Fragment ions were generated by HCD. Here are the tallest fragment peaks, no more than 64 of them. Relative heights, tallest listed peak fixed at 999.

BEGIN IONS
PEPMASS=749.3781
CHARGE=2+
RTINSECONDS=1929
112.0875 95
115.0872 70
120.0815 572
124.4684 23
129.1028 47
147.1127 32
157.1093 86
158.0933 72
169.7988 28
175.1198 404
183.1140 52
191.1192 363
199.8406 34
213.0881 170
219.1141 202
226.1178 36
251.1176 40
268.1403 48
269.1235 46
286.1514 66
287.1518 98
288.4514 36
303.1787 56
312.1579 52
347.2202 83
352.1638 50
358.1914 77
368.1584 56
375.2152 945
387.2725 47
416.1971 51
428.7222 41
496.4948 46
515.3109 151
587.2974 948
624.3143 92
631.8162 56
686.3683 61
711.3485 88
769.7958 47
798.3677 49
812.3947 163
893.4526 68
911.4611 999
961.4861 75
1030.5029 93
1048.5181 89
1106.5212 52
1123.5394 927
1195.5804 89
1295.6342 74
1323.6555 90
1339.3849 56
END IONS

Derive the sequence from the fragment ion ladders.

The precursor m/z of 749.3781 at charge 2+ translates to a neutral mass of 1496.742 Da.

Starting from water plus a proton (19.018), the y series reads from the C-terminus:
y1 175.1198: +156.1020 = R
y2 303.1787: +128.0589 = Q
y ion 624.3143: +321.1356 = a gap, not read here
y ion 711.3485: +87.0342 = S
y ion 812.3947: +101.0462 = T
y ion 911.4611: +99.0664 = V
y ion 1123.5394: +212.0783 = a gap that could be D + P
The gap from the last y ion to the whole peptide (MH+) is 374.21, which corresponds to a gap, not read here

b ladder (N-terminus first), start = proton (1.007):
b2 219.1141: +218.1068 = a gap that could be A + F
b3 375.2152: +156.1011 = R
b5 587.2974: +212.0822 = a gap that could be D + P
b6 686.3683: +99.0709 = V
b ion 961.4861: +275.1178 = a gap that could be F + Q, or K + M(+15.99)
b ion 1048.5181: +87.0320 = S
b ion 1195.5804: +147.0623 = F
b ion 1323.6555: +128.0751 = Q
Final b -> MH+ less water: 156.08 = R

Given the precursor mass, the b ion at 961.4861 and the y ion at 624.3143 break bonds that are 87.04 apart: S

Combined: [gap 218.1068]R[gap 212.0822]VTSSSFQR. These steps give only the mass of each gap.

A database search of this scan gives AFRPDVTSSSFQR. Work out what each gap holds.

- AF: calculated 218.106, observed 218.1068
- PD: calculated 212.080, observed 212.0822
The whole peptide comes to 1496.737 Da, against 1496.742 measured.

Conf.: 0.99
Peak labels: 175.12 = y1+ | 303.18 = y2+ | 624.31 = y5+ | 711.35 = y6+ | 812.39 = y7+ | 911.46 = y8+ | 1123.54 = y10+ | 219.11 = b2+ | 375.22 = b3+ | 587.30 = b5+ | 686.37 = b6+ | 961.49 = b9+ | 1048.52 = b10+ | 1195.58 = b11+ | 1323.66 = b12+ | 157.11 = y1-H2O+ | 158.09 = y1-NH3+ | 286.15 = y2-NH3+ | 893.45 = y8-H2O+ | 1106.52 = y10-NH3+ | 631.82 = y11-NH3++ | 358.19 = b3-NH3+ | 428.72 = b8-H2O++ | 1030.50 = b10-H2O+ | 191.12 = a2+ | 347.22 = a3+ | 213.09 = int PD | 312.16 = int PDV | 112.09 = immonium R-NH3 | 120.08 = immonium F